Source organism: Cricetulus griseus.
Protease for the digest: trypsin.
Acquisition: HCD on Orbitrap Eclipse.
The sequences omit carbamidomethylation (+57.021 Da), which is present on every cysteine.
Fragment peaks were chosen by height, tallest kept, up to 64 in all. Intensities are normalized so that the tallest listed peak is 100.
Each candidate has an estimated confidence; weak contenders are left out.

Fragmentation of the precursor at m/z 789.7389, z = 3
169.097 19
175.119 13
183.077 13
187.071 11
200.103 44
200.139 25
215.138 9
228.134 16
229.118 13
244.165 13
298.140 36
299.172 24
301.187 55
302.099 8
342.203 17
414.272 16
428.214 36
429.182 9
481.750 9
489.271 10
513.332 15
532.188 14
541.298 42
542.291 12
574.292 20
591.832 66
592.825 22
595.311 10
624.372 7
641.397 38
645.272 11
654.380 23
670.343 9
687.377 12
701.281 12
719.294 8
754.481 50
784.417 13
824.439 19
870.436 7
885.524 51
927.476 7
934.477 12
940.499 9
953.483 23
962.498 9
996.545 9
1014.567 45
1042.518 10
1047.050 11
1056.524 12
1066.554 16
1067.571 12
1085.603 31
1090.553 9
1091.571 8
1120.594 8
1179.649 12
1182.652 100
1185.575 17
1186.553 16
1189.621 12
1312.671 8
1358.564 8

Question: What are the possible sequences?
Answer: AQVEIITDGEEPAEMIQVLGPK
Match probability: 99%
Other candidates: none found

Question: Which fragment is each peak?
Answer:
169.097 int(PA)
183.077 b2-NH3
187.071 int(GE)
200.103 b2
200.139 int(QV-CO)
215.138 int(IT)
228.134 int(QV)
229.118 int(VE)
244.165 y2
298.140 int(EPA)
299.172 b3
301.187 y3
302.099 int(DGE)
342.203 int(VEI)
414.272 y4
428.214 b4
429.182 int(PAEM)
541.298 b5
591.832 y11 2+
624.372 y6-NH3
641.397 y6
654.380 b6
754.481 y7
885.524 y8
927.476 b9
996.545 y9-H2O
1014.567 y9
1056.524 b10
1085.603 y10
1182.652 y11

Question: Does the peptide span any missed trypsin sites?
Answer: No site was missed.

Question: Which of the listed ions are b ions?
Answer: b2, b3, b4, b5, b6, b9 and b10.

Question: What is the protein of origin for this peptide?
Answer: Macrophage-capping protein (Capg, A0A8C2LBR7), residues 207 to 228.

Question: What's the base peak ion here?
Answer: m/z 1182.652 is due to y11, that is, the last 11 residues (PAEMIQVLGPK), charge 1+.